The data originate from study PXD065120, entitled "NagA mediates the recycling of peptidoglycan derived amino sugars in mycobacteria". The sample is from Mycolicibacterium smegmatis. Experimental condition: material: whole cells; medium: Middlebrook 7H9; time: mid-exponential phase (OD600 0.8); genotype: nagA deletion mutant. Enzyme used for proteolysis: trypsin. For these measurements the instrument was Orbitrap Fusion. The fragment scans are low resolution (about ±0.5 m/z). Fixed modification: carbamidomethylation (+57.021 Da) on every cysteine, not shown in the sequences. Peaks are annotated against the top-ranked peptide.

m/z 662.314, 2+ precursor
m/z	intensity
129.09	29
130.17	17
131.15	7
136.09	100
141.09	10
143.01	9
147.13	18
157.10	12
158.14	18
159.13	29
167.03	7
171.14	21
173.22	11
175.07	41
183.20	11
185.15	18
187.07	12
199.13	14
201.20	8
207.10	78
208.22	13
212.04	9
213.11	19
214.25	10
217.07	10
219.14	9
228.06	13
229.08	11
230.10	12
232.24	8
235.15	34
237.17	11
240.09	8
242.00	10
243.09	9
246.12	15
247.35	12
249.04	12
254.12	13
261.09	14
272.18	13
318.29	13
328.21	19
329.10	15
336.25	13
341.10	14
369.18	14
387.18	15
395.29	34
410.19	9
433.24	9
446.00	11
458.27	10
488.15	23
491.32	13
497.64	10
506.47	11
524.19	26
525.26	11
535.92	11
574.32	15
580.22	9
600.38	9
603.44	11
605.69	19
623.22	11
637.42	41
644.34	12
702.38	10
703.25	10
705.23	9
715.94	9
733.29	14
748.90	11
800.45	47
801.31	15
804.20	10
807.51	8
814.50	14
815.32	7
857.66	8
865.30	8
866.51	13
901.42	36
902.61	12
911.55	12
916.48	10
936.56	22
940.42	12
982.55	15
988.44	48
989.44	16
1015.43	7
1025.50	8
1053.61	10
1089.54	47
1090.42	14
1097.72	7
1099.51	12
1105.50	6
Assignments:
175.07 → y1+ +R
395.29 → y3+ +GY
637.42 → y5+ +IE
800.45 → y6+ +Y
901.42 → y7+ +T
988.44 → y8+ +S
1089.54 → y9+ +T
235.15 → b2+ +AY
336.25 → b3+ +T
157.10 → y1-H2O+
158.14 → y1-NH3+
217.07 → b2-H2O+
318.29 → b3-H2O+
207.10 → a2+
524.19 → y4+ or b5+
136.09 → immonium Y
801.31 → y6+ iso1
902.61 → y7+ iso1
989.44 → y8+ iso1
1090.42 → y9+ iso1
ID: AYTSTYIEGYR
Match probability: 99%
Other candidates: none close
Modified residues: none
Formula: C60H86N14O20
Explained intensity: 40%
Backbone bonds with an ion: 7 of 10
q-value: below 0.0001
Measured neutral mass: 1322.613 Da